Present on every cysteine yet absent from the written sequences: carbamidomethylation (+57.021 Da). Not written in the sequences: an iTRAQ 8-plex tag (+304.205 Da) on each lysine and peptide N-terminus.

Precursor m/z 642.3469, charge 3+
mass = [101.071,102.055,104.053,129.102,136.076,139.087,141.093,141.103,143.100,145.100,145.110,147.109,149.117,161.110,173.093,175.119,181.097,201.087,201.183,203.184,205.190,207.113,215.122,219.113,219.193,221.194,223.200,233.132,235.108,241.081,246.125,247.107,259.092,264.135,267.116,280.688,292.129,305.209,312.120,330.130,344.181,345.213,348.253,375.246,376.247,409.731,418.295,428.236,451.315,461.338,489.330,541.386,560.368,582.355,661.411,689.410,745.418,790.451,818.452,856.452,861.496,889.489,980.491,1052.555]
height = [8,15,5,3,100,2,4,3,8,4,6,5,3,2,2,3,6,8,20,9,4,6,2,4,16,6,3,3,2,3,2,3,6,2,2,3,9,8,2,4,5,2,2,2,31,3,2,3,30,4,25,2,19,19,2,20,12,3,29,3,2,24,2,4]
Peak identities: imm Q (101.071), imm E (102.055), imm M (104.053), imm Y (136.076), internal-AE-CO (173.093), internal-AE (201.087), internal-AY-CO (207.113), internal-AY (235.108), internal-EE-H2O (241.081), internal-EE (259.092), internal-YQ-CO (264.135), internal-YQ (292.129), intact tag (305.209), internal-AEE-H2O (312.120), internal-AEE (330.130), a1 (348.253), b1 (376.247), y1 (451.315), a2 (461.338), b2 (489.330), b3 (560.368), y2 (582.355), a4 (661.411), b4 (689.410), y3 (745.418), a5 (790.451), b5 (818.452), y4-NH3 (856.452), a6 (861.496), b6 (889.489), b7 (1052.555)
Peptide matches:
* AIAEEAYQYMK (confidence 99%)
Modified residues: only the fixed ones; Elemental formula: C73[13C]14H137N19[15N]2O25S; Calculated mass: 1924.0226 Da; Backbone bonds with an ion: 10 of 10; Taxon: Microcystis aeruginosa; Order not fixed by the main ion series: none

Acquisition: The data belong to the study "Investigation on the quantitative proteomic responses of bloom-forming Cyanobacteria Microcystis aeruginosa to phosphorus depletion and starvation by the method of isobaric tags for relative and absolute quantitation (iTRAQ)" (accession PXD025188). Derived from Microcystis aeruginosa. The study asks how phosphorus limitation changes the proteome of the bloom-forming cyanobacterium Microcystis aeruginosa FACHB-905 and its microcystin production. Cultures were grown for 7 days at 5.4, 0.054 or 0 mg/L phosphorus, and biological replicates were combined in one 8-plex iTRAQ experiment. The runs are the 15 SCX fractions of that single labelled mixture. Sample details: strain: FACHB-905; material: cells; medium: BG-11 with varied phosphorus; time: 7 days; mixed conditions: phosphorus 5.4 mg/L (2 replicates), 0.054 mg/L (3 replicates), 0 mg/L (3 replicates); fraction: SCX fraction 6. enzyme=trypsin. Instrument and fragmentation method: Q Exactive HF, HCD.